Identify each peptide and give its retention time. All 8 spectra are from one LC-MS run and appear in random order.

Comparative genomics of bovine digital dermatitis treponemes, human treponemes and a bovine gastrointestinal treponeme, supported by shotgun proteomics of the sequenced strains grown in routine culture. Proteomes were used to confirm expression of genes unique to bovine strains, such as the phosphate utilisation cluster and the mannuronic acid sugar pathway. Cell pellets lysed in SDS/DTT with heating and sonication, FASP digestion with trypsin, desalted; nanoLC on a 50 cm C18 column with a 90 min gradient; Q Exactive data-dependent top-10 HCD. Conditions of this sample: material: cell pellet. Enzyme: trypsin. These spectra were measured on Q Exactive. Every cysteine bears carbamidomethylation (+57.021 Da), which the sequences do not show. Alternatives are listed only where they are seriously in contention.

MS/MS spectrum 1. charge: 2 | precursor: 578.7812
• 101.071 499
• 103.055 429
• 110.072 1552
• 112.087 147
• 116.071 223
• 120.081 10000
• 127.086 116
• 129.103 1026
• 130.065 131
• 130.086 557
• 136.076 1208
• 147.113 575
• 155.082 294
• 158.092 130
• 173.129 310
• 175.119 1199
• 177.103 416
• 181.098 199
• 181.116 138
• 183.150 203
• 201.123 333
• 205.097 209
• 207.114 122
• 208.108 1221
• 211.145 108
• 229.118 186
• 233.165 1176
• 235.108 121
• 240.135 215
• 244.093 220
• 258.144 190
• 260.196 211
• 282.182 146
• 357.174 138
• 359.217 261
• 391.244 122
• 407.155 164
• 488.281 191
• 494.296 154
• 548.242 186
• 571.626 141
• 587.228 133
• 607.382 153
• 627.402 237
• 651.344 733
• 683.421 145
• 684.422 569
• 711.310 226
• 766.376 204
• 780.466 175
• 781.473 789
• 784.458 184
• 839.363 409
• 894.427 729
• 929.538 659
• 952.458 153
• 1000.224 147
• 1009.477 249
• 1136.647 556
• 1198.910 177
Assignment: FGDDDIAYLK
Assignment confidence: 0.99
Annotation: y1 147.113 | y2 260.196 | y4 494.296 | y5 607.382 | y8 952.458 | y9 1009.477 | b2 205.097 | y1-H2O 129.103 | y1-NH3 130.086 | a2 177.103 | int DI-CO 201.123 | int AY-CO 207.114 | int DI 229.118 | int AY 235.108 | Imm-F 120.081 | Imm-Y 136.076
Probable second peptide in the scan: FLQDYLAER/2 at m/z 577.80, with y1 175.119 | y4 488.281 | y5 651.344 | y6 766.376 | y7 894.427
RT: 51.6 min

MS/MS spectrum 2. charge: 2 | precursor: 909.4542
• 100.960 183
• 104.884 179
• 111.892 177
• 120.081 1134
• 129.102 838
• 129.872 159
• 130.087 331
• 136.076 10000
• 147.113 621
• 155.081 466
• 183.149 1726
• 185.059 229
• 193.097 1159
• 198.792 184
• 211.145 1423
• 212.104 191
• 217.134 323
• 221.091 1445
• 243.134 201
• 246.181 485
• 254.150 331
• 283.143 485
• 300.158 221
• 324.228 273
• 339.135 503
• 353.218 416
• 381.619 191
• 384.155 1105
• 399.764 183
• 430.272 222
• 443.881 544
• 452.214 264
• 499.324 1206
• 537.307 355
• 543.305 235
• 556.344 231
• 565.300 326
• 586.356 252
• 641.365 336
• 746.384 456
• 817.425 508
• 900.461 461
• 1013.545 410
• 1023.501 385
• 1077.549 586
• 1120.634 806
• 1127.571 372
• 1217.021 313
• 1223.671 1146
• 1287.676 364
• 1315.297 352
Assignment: GYYFPIIM[Oxidation]ACSPGVVK
Assignment confidence: 0.99
Annotation: y1 147.113 | y2 246.181 | y5 499.324 | y6 586.356 | y7 746.384 | y8 817.425 | y10 1077.549 | y12 1287.676 | b2 221.091 | b3 384.155 | y1-H2O 129.102 | y1-NH3 130.087 | y9-CH4SO 900.461 | y10-CH4SO 1013.545 | a2 193.097 | int PG 155.081 | int PI-CO 183.149 | int PI 211.145 | int PGV 254.150 | int PII 324.228 | int PGVV 353.218 | Imm-F 120.081 | Imm-Y 136.076
RT: 64.6 min

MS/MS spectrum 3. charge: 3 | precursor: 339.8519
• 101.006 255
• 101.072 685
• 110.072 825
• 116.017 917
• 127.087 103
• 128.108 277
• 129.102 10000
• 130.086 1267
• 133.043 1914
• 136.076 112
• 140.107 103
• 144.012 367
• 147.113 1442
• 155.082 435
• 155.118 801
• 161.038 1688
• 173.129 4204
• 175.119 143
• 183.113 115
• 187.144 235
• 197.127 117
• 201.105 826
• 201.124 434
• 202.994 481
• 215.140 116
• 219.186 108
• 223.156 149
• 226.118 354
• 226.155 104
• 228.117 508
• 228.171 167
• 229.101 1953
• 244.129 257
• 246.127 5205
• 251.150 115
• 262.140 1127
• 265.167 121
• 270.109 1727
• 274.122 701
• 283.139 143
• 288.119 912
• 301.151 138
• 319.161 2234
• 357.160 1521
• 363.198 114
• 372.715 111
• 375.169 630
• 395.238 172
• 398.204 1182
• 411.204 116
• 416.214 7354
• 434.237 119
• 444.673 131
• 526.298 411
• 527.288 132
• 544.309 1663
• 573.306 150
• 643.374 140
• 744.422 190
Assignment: CITVKPGDK
Assignment confidence: 0.99
Annotation: y1 147.113 | y2 262.140 | y3 319.161 | y4 416.214 | y5 544.309 | y6 643.374 | y7 744.422 | y7²⁺ 372.715 | b2 274.122 | b3 375.169 | y1-H2O 129.102 | y1-NH3 130.086 | y2-H2O 244.129 | y3-H2O 301.151 | y4-H2O 398.204 | y5-H2O 526.298 | y5-NH3 527.288 | b3-H2O 357.160 | a1 133.043 | a2 246.127 | int PG-CO 127.087 | int PG 155.082 | int TV-CO 173.129 | int TV-H2O 183.113 | int IT-CO 187.144 | int IT-H2O 197.127 | int TV 201.124 | int IT 215.140 | int KP 226.155 | int VK 228.171 | int PGD 270.109
RT: 19.1 min

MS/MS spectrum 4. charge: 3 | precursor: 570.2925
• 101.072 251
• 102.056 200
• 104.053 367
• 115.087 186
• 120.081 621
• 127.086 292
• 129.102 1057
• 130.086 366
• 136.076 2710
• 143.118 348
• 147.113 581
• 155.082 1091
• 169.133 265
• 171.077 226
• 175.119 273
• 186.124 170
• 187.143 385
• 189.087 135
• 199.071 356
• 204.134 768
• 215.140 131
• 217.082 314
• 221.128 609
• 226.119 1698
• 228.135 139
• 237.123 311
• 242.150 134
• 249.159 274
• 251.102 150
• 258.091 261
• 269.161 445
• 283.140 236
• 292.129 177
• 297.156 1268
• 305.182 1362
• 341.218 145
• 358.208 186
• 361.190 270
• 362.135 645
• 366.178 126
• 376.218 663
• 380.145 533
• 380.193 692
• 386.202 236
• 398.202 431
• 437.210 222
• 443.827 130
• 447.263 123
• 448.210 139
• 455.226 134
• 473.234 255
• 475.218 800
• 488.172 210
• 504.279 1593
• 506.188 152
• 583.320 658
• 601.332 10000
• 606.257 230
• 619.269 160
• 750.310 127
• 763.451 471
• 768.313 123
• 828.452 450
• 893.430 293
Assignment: ESYIMSGIGAVPGAATGK
Assignment confidence: 0.99
Annotation: y1 147.113 | y2 204.134 | y3 305.182 | y4 376.218 | y5 447.263 | y6 504.279 | y7 601.332 | y10 828.452 | b2 217.082 | b3 380.145 | b7 768.313 | y1-H2O 129.102 | y1-NH3 130.086 | y2-H2O 186.124 | y4-H2O 358.208 | y7-H2O 583.320 | b2-H2O 199.071 | b3-H2O 362.135 | b4-H2O 475.218 | b5-H2O 606.257 | b7-H2O 750.310 | a1 102.056 | a2 189.087 | int PG-CO 127.086 | int PG 155.082 | int PGA 226.119 | int GIG 228.135 | int IGA 242.150 | int SY 251.102 | int PGAA 297.156 | int IGAV 341.218 | int PGAAT 398.202 | int PGAATG 455.226 | Imm-M 104.053 | Imm-Y 136.076
RT: 55.2 min

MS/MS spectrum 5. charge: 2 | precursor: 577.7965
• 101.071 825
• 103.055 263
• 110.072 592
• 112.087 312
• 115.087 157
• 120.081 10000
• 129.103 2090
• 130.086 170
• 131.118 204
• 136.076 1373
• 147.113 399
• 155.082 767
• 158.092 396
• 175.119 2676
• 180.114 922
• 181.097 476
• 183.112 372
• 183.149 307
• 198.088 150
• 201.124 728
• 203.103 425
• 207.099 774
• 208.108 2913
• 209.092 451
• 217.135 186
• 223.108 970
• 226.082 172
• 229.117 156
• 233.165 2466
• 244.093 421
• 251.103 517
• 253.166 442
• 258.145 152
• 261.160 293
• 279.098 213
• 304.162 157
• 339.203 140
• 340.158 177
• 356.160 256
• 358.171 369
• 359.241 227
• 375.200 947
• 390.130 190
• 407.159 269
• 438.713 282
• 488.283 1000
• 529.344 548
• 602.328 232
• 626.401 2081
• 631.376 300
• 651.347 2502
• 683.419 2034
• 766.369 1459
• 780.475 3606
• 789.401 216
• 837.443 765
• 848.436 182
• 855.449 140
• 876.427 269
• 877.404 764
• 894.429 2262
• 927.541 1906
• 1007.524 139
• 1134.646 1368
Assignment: FLQDYLAER
Assignment confidence: 0.99
Annotation: y1 175.119 | y2 304.162 | y3 375.200 | y4 488.283 | y5 651.347 | y6 766.369 | y7 894.429 | y8 1007.524 | b2 261.160 | y1-NH3 158.092 | y3-NH3 358.171 | y7-H2O 876.427 | y7-NH3 877.404 | y7-H2O²⁺ 438.713 | a2 233.165 | int QD 244.093 | int DY-CO 251.103 | int DY 279.098 | int QDY 407.159 | Imm-Q 101.071 | Imm-R-NH3 112.087 | Imm-F 120.081 | Imm-Y 136.076
Probable second peptide in the scan: QPFPGPGLAIR/2 at m/z 576.83, with y3 359.241 | y5 529.344 | y6 626.401 | y7 683.419 | y8 780.475 | y9 927.541
RT: 51.5 min

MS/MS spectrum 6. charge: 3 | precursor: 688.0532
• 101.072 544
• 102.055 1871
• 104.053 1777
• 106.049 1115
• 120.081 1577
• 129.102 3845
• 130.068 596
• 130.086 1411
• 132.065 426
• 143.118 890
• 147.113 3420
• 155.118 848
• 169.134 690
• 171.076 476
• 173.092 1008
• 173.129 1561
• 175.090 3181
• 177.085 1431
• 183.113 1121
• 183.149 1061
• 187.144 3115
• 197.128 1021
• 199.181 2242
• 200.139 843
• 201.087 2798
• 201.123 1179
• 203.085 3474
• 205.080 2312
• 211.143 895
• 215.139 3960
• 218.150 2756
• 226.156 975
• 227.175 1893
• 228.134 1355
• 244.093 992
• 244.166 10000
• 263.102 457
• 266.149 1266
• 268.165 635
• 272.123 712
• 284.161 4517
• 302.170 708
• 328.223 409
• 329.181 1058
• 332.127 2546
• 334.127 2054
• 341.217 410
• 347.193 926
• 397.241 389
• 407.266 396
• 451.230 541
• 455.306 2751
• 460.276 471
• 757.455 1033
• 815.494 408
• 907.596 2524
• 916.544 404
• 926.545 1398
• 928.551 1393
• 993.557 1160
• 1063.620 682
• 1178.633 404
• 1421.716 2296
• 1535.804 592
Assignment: LSTLLLNEDFTKNLLEAK
Assignment confidence: 0.99
Annotation: y1 147.113 | y2 218.150 | y3 347.193 | y4 460.276 | y7 815.494 | y8 916.544 | y9 1063.620 | y10 1178.633 | y12 1421.716 | b2 201.123 | b3 302.170 | y1-H2O 129.102 | y1-NH3 130.086 | y2-H2O 200.139 | y3-H2O 329.181 | b2-H2O 183.113 | b3-H2O 284.161 | b4-H2O 397.241 | a2 173.129 | int TLL 328.223 | int LLN 341.217 | Imm-E 102.055 | Imm-F 120.081
RT: 68.2 min

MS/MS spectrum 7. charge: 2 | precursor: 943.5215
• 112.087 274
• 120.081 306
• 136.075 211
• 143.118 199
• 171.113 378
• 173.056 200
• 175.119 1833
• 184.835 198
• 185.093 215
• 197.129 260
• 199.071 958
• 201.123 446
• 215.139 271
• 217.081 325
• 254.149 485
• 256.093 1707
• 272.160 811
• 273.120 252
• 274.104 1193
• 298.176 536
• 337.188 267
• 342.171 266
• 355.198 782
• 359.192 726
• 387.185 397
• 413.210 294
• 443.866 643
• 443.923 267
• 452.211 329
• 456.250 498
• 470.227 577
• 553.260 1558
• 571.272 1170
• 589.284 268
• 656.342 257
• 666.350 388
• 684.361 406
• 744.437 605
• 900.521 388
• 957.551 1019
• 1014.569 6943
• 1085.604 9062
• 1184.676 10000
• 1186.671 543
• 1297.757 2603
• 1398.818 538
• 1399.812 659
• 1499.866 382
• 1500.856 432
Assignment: DTGLTTIVAGGGVAANSLLR
Assignment confidence: 0.99
Annotation: y1 175.119 | y7 744.437 | y9 900.521 | y10 957.551 | y11 1014.569 | y12 1085.604 | y13 1184.676 | y14 1297.757 | y15 1398.818 | y16 1499.866 | b2 217.081 | b3 274.104 | b4 387.185 | b6 589.284 | b2-H2O 199.071 | b3-H2O 256.093 | b5-H2O 470.227 | b6-H2O 571.272 | b7-H2O 684.361 | a4 359.192 | int GL-CO 143.118 | int GL 171.113 | int LT-H2O 197.129 | int SL 201.123 | int LT 215.139 | int TGL-H2O 254.149 | int TGL 272.160 | int ANS 273.120 | Imm-R-NH3 112.087 | y15+i 1399.812
RT: 68.6 min

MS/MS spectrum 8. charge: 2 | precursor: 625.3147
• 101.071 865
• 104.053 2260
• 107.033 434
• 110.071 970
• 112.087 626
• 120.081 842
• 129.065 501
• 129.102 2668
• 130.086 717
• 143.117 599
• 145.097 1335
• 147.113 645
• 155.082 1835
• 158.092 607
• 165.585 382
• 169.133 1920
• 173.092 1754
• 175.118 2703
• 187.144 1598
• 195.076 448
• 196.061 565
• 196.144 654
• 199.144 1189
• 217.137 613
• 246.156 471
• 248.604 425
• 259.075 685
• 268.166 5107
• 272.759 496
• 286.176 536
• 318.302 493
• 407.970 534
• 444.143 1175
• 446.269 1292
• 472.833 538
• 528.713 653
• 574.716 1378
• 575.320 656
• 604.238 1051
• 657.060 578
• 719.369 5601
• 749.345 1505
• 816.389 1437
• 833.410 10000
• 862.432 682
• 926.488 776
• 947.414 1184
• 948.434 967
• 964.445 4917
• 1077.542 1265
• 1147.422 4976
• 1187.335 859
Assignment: ATLMNGSETVAR
Assignment confidence: 0.99
Annotation: y1 175.118 | y2 246.156 | y4 446.269 | y5 575.320 | y7 719.369 | y8 833.410 | y9 964.445 | y10 1077.542 | b2 173.092 | b3 286.176 | y1-NH3 158.092 | y8-NH3 816.389 | y9-NH3 947.414 | b2-H2O 155.082 | b3-H2O 268.166 | a2 145.097 | Imm-M 104.053 | Imm-R-NH3 112.087
RT: 32.5 min